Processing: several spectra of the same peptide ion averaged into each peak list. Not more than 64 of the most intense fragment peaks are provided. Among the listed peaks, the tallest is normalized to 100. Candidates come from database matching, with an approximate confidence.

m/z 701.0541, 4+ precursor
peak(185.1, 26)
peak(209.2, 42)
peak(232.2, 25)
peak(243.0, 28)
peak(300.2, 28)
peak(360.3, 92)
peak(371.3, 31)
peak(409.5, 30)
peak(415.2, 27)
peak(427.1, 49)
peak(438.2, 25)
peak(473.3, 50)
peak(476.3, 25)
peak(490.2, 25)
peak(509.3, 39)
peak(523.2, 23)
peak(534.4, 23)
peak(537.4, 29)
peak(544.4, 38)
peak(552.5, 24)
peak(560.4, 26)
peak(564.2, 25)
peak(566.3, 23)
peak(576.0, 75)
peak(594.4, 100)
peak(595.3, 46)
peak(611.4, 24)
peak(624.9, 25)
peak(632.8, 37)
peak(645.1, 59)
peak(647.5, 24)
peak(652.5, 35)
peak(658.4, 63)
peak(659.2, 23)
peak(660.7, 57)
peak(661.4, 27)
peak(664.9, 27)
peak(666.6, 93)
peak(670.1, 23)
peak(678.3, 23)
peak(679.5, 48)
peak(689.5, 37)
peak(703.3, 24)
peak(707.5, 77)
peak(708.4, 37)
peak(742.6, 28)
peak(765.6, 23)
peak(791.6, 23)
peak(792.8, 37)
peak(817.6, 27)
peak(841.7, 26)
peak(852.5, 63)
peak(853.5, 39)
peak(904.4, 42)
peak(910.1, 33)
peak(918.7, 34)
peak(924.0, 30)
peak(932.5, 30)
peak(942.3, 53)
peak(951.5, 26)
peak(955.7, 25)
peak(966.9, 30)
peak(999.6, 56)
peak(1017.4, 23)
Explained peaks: 209.2 b(2); 232.2 y(2); 360.3 y(4); 438.2 b(5); 473.3 y(5); 476.3 y(10)²⁺; 537.4 b(6); 544.4 y(6); 566.3 a(7); 594.4 b(7); 595.3 b(7) 13C; 658.4 y(7); 689.5 b(8)-H2O; 707.5 b(8); 708.4 b(8) 13C; 852.5 y(9); 853.5 y(9) 13C; 951.5 y(10); 999.6 y(19)²⁺
Candidates: {"AHGTAVGLPSDDDM[Oxidation]GNS[Phospho]EVGHNALGAGR": "75%", "AHGTAVGLPS[Phospho]DDDM[Oxidation]GNSEVGHNALGAGR": "25%"}
The doubt is over which residue is modified.
Protein: 2,3-bisphosphoglycerate-independent phosphoglycerate mutase (P30792); Protein positions: 65-92; Protein's organism: Zea mays

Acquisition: Biological source: Zea mays. The peptide ions were fragmented by HCD. Expect fragment mass errors of up to 0.5 m/z.